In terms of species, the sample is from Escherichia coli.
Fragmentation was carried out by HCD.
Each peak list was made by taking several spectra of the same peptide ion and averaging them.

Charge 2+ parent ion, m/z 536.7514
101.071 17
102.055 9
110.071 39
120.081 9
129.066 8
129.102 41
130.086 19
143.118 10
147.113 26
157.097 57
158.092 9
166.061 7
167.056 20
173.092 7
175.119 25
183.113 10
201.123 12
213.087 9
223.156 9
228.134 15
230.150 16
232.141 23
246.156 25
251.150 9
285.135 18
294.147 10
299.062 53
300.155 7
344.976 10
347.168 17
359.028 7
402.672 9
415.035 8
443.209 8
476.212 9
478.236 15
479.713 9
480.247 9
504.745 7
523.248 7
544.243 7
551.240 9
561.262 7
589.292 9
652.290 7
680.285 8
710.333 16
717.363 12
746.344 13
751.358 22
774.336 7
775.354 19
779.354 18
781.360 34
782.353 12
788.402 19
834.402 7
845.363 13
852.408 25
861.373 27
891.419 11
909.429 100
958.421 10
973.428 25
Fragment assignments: E immonium at 102.06; a2 at 129.10; y1-NH3 at 130.09; y1 at 147.11; b2 at 157.10; b3 at 228.13; y2-CH4SO at 230.15; y2 at 294.15; precursor-CH4SO++ at 504.75; a6 at 523.25; b6 at 551.24; y6-CH4SO at 710.33; a8 at 751.36; y6 at 774.34; b8 at 779.35; y7-CH4SO at 781.36; y7-CH4SO iso1 at 782.35; y7 at 845.36; y8-CH4SO at 852.41; y9-CH4SO at 909.43; y9 at 973.43
Leading candidate: VGAATEVEM(+15.99)K + a sodium ion in place of a proton (+21.982 Da) (site open) (confident, 99%)